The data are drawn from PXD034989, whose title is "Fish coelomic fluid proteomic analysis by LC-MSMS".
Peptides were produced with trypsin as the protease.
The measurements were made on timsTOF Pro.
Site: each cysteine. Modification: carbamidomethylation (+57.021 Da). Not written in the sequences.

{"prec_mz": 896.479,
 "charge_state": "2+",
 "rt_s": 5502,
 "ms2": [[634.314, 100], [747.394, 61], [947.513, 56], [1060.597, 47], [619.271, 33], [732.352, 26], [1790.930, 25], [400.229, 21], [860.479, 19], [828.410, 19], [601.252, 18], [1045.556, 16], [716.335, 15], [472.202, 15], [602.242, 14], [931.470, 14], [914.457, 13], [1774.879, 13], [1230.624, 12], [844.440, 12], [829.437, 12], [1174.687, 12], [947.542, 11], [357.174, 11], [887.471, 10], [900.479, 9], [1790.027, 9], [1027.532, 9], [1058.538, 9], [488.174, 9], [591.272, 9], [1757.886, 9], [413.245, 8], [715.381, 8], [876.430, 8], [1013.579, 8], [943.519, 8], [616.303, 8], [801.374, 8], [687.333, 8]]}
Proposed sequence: IENDFLLSLLPSSSTR
P(correct): 99%
Modifications: none | Elemental formula: C79H130N20O27 | Share of listed intensity explained: 64% | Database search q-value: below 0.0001 | Neutral mass: 1790.943 Da
Identified fragments:
  357.174 b3
  472.202 b4
  591.272 a5
  602.242 b5-NH3
  616.303 y6-H2O
  619.271 b5
  634.314 y6
  732.352 b6
  747.394 y7
  828.410 b7-NH3
  860.479 y8
  887.471 precursor-H2O²⁺
  914.457 b8-H2O
  947.513 y9
  1027.532 b9-H2O
  1045.556 b9
  1060.597 y10